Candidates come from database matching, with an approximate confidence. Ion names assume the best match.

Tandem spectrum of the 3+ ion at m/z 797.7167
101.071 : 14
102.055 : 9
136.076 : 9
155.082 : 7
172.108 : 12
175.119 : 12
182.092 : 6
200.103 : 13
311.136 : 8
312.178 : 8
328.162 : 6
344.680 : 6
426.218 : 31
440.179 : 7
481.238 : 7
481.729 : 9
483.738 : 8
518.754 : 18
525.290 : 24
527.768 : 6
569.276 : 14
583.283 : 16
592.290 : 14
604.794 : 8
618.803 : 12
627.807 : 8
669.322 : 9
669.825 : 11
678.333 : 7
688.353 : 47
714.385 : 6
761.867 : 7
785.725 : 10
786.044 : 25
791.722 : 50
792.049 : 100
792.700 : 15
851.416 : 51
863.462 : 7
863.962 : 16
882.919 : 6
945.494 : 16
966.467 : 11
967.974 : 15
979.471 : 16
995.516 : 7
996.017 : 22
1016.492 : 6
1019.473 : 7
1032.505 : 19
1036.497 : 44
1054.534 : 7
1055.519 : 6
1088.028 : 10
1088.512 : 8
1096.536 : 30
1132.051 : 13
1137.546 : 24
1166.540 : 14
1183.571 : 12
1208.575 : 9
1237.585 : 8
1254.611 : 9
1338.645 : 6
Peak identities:
175.12 → y1
312.18 → y2
426.22 → y3
525.29 → y4
688.35 → y5
344.68 → y5++
851.42 → y6
979.47 → y7
1036.50 → y8
518.75 → y8++
1137.55 → y9
569.28 → y9++
1208.58 → y10
604.79 → y10++
669.32 → y11++
882.92 → y15++
967.97 → y17++
1032.51 → y18++
1096.54 → y19++
1132.05 → y20++
200.10 → b2
328.16 → b3
1054.53 → b10
527.77 → b10++
1183.57 → b11
592.29 → b11++
1254.61 → b12
627.81 → b12++
678.33 → b13++
481.73 → y7-NH3++
1019.47 → y8-NH3
182.09 → b2-H2O
311.14 → b3-NH3
440.18 → b4-NH3
966.47 → b9-NH3
483.74 → b9-NH3++
1166.54 → b11-NH3
583.28 → b11-H2O++
1237.59 → b12-NH3
618.80 → b12-H2O++
669.83 → b13-NH3++
761.87 → b15-H2O++
101.07 → a1
172.11 → a2
791.72 → parent-H2O+++
792.05 → parent-NH3+++
102.06 → E immonium
136.08 → Y immonium
Peptide: QAQEAVREAAEATGQYYVNHR
Certainty: very likely, 90%
Formula: C101H155N33O35
Monoisotopic mass: 2390.1363 Da
Precursor error: -3.4 ppm
Protein: Small ribosomal subunit protein uS2 (rpsB, B2UPX6)
Location: 75-95

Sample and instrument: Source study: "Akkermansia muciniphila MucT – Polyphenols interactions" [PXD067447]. The sample comes from Akkermansia muciniphila ATCC BAA-835. Digestion protease: trypsin. The measurements used Orbitrap Exploris 480 as the mass spectrometer and HCD for fragmentation.